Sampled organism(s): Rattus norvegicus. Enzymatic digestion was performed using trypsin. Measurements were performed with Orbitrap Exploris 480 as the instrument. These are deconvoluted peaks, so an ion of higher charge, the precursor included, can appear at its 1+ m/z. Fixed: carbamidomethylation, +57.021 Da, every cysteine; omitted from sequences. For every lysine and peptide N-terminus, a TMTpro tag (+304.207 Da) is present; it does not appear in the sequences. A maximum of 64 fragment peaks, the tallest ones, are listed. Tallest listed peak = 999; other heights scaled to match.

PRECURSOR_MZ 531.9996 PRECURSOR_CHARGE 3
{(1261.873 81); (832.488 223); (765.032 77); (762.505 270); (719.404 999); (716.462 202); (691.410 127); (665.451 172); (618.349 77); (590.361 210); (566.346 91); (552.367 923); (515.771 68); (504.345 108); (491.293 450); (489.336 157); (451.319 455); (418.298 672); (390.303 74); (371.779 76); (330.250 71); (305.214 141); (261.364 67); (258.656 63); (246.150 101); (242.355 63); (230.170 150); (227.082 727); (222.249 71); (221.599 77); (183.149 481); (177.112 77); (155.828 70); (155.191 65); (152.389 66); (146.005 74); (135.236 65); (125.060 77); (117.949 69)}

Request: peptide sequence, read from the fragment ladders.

Precursor: m/z 531.9996; charge: 3+; neutral mass: 1592.977 Da.

y series, read from the C-terminus, beginning at water plus a proton (19.018):
y1 451.319: +432.301 = K(+304.21)
y2 552.367: +101.048 = T
y3 665.451: +113.084 = L/I
y4 762.505: +97.054 = P
MH+ exceeds the last y ion by 831.48, corresponding to residues left unassigned

Stepping through the b ions from the N-terminus, beginning from a proton (1.007):
b1 491.293: +490.286 = W with the terminal +304.21
b2 590.361: +99.068 = V
b3 719.404: +129.043 = E
b4 832.488: +113.084 = L/I

WVELPITK, calculated mass 1592.979 Da, is the peptide that was matched. The steps do not tell L from I, so the letters chosen there are not shown by the ladders.

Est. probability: 0.99
Fragment annotation:
| m/z | ion |
|---|---|
| 305.214 | tag ion |
| 451.319 | y_1+ |
| 491.293 | b_1+ |
| 552.367 | y_2+ |
| 590.361 | b_2+ |
| 665.451 | y_3+ |
| 691.410 | a_3+ |
| 719.404 | b_3+ |
| 762.505 | y_4+ |
| 832.488 | b_4+ |